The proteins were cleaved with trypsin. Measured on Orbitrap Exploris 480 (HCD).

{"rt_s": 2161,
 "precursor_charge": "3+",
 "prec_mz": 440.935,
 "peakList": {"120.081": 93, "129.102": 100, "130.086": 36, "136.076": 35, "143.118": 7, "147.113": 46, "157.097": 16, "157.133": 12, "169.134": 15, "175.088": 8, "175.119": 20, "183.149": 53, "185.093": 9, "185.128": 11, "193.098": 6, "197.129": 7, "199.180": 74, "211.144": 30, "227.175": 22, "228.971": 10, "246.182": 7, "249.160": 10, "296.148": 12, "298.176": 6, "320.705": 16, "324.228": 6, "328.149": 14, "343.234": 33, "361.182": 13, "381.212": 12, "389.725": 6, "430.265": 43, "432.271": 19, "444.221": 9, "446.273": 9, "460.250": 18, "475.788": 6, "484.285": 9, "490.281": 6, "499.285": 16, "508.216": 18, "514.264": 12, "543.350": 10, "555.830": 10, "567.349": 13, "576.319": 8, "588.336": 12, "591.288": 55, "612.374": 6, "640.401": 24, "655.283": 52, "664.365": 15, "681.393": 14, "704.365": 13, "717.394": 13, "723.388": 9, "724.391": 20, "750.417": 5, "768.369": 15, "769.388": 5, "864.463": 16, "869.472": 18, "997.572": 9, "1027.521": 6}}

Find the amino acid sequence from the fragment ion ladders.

Precursor: m/z 440.935; charge: 3+; neutral mass: 1319.783 Da.

y series, C-terminal end first, starting from the mass of water plus a proton (19.018):
y1 147.113: +128.095 = K
y2 246.182: +99.069 = V
y3 343.234: +97.052 = P
y4 430.265: +87.031 = S
y5 543.350: +113.085 = L/I
y6 640.401: +97.051 = P
y8 869.472: +229.071 = a gap consistent with D + N
y9 997.572: +128.100 = K
Subtracting the last y ion from MH+: 323.22 = an unresolved gap

b ladder, read from the N-terminal end, beginning with a proton (1.007):
b2 211.144: +210.137 = a gap consistent with L/I + P
b3 324.228: +113.084 = L/I
b5 567.349: +243.121 = a gap consistent with D + K, or R + S
b6 681.393: +114.044 = N

Given the precursor mass, the b ion at 567.349 and the y ion at 869.472 break bonds that are 115.02 apart: D

Result: <210.137>LKDNPLSPVK, incomplete where a mass is shown. Mass does not tell L from I, so L stands for either.

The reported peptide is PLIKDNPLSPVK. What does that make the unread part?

- PL: calculated 210.137, observed 210.137
The peptide's calculated mass is 1319.781 Da.

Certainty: 0.99
Assignments:
129.102: y1-H2O+
183.149: a2+
147.113: y1+
430.265: y4+
130.086: y1-NH3+
343.234: y3+
211.144: b2+
640.401: y6+
869.472: y8+
499.285: y9++
320.705: y6++
664.365: b6-NH3+
681.393: b6+
567.349: b5+
381.212: b7-NH3++
543.350: y5+
555.830: y10++
446.273: b8++
997.572: y9+
246.182: y2+
490.281: y9-H2O++
324.228: b3+
389.725: b7++
298.176: internal PLS
612.374: y11++